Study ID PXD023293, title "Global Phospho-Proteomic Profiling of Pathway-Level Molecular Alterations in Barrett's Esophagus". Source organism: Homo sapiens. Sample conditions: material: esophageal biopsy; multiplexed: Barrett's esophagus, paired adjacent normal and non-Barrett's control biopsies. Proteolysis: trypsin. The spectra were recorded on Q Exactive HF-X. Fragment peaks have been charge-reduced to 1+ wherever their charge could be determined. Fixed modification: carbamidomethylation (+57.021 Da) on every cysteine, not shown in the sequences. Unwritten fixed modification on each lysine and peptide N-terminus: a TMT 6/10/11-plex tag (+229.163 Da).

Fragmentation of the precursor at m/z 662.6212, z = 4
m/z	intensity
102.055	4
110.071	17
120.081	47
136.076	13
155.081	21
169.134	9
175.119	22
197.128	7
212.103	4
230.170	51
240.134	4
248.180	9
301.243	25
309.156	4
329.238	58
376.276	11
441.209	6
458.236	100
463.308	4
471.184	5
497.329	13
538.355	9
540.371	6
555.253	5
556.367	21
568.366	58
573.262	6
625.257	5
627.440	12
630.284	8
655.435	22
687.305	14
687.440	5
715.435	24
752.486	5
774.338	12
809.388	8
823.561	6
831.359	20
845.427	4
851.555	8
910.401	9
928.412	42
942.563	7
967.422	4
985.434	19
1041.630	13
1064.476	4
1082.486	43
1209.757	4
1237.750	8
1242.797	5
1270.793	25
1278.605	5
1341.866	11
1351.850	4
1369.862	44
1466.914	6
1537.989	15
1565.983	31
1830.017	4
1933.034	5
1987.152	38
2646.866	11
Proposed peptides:
* VPAAFPTKVPVPGPGSGGN[Deamidated]GPER	99%
Mods: deamidation on N19 | Elemental formula: C114[13C]8H193N29[15N]2O34 | Error: +0.8 ppm | Matched intensity: 83% | Cleavages seen: 17 of 22 | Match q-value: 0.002 | Organism: Homo sapiens | Order not fixed by the main ion series: P2-A3, P6-K8, G20-E22
Fragment matches: 175.119 = y1+ | 458.236 = y4+ | 573.262 = y5+ | 630.284 = y6+ | 687.305 = y7+ | 774.338 = y8+ | 831.359 = y9+ | 928.412 = y10+ | 985.434 = y11+ | 1082.486 = y12+ | 1278.605 = y14+ | 1933.034 = y18+ | 329.238 = b1+ | 497.329 = b3+ | 568.366 = b4+ | 715.435 = b5+ | 1270.793 = b8+ | 1369.862 = b9+ | 1466.914 = b10+ | 1565.983 = b11+ | 441.209 = y4-NH3+ | 555.253 = y5-H2O+ | 910.401 = y10-H2O+ | 967.422 = y11-H2O+ | 1064.476 = y12-H2O+ | 1351.850 = b9-H2O+ | 301.243 = a1+ | 540.371 = a4+ | 687.440 = a5+ | 1242.797 = a8+ | 1341.866 = a9+ | 1537.989 = a11+ | 155.081 = int PG | 169.134 = int VP-CO | 197.128 = int VP | 212.103 = int GPG | 240.134 = int PAA | 309.156 = int PGPG | 471.184 = int PGSGGN[Deamidated] | 538.355 = int PTK-H2O | 556.367 = int PTK | 655.435 = int PTKV | 752.486 = int PTKVP | 851.555 = int PTKVPV | 102.055 = E immonium | 120.081 = F immonium | 230.170 = intact tag